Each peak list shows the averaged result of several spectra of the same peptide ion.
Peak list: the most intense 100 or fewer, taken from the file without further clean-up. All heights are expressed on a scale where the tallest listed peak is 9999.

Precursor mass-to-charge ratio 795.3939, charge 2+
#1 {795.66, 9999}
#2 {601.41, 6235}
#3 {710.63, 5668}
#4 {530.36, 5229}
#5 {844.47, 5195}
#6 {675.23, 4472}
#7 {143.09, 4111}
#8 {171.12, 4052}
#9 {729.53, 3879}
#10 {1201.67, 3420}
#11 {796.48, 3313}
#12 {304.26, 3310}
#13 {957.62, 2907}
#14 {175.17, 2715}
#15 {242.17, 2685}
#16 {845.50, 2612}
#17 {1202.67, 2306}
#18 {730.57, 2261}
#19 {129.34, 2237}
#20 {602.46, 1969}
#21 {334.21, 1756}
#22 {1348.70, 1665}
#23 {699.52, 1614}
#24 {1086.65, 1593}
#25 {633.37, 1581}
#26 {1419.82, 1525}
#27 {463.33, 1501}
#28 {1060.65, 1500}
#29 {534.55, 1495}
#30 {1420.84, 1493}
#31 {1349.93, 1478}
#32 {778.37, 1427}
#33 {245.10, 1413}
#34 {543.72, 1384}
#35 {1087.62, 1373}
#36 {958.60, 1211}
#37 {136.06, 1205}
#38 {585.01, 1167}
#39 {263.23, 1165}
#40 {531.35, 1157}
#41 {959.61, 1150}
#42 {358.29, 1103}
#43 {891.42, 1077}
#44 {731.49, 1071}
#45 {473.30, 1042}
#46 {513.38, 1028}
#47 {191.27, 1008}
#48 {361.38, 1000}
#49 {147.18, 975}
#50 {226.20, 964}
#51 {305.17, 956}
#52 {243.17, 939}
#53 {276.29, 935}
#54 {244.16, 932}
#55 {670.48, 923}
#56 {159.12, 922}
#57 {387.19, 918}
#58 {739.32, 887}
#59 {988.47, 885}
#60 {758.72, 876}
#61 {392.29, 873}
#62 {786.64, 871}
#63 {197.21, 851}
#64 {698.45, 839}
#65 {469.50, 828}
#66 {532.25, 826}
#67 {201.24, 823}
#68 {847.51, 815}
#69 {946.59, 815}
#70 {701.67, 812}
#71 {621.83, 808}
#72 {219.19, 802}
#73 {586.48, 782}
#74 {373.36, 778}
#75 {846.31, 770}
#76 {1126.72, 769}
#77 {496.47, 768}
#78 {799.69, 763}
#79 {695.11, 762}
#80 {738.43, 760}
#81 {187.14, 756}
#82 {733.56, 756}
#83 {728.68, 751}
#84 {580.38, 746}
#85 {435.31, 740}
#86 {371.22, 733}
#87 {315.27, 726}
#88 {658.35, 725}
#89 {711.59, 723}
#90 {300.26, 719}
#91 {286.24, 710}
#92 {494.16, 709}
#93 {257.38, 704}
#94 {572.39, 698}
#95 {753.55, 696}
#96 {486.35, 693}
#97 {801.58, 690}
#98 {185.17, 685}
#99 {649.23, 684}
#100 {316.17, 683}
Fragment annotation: 175.17 y1 +R; 304.26 y2 +E; 530.36 y4 +PE; 601.41 y5 +A; 729.53 y6 +K; 844.47 y7 +D; 957.62 y8 +I; 1086.65 y9 +E; 1201.67 y10 +D; 1348.70 y11 +F; 675.23 y11++; 1419.82 y12 +A; 710.63 y12++; 171.12 b2 +AV; 242.17 b3 +A; 633.37 b6 +FDE; 1060.65 b10; 286.24 y2-H2O; 371.22 b4-H2O; 486.35 b5-H2O; 143.09 a2; 361.38 a4; 786.64 parent-H2O++; 531.35 y4 isotope; 602.46 y5 isotope; 730.57 y6 isotope; 845.50 y7 isotope; 958.60 y8 isotope; 1087.62 y9 isotope; 1202.67 y10 isotope; 1420.84 y12 isotope
ID: AVAFDEIDKAPEER, very strong, 99%
Modified residues: none; Formula: C69H108N18O25; Bond coverage: 11 of 13; Residues the ladder does not order: A1-V2, P11-E12

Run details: The sample analysed here came from Zea mays. Spectra were acquired by HCD fragmentation. Fragment tolerance: 0.5 m/z.